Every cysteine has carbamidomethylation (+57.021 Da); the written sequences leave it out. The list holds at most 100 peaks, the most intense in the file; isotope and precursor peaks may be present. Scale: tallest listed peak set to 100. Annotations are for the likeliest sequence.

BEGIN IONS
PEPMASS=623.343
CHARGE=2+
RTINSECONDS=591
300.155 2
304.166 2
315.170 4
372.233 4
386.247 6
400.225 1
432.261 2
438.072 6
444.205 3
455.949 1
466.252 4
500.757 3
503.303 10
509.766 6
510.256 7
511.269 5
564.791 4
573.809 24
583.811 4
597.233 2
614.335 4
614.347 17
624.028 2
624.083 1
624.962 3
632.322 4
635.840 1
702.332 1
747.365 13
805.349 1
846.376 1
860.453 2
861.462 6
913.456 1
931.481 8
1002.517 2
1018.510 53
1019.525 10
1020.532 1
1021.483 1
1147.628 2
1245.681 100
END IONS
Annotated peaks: 304.166 -> y2 +ER, 432.261 -> y3 +K, 503.303 -> y4 +A, 747.365 -> y6 +DE, 860.453 -> y7 +I, 931.481 -> y8 +A, 466.252 -> y8++, 1018.510 -> y9 +S, 509.766 -> y9++, 573.809 -> y10++ +K, 386.247 -> b4, 614.347 -> b6 +ID, 500.757 -> y9-H2O++, 614.335 -> precursor-H2O++, 1245.681 -> precursor, 300.155 -> int. AID
Proposed peptides:
1. VKSAIDEAKER 0.99
Backbone bonds with an ion: 9 of 10; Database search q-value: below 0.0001; Source protein: Phosphoglucosamine mutase (glmM, Q57BJ0); Location: 392-402; Organism: Brucella abortus

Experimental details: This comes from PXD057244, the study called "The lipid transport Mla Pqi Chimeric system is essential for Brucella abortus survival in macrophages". The sample was prepared from Brucella abortus. The sample: material: cell lysate; extract: Strep-tag affinity pull-down of MpcA (MagStrep XT beads). Proteolytic enzyme: trypsin. MS instrument: timsTOF Pro.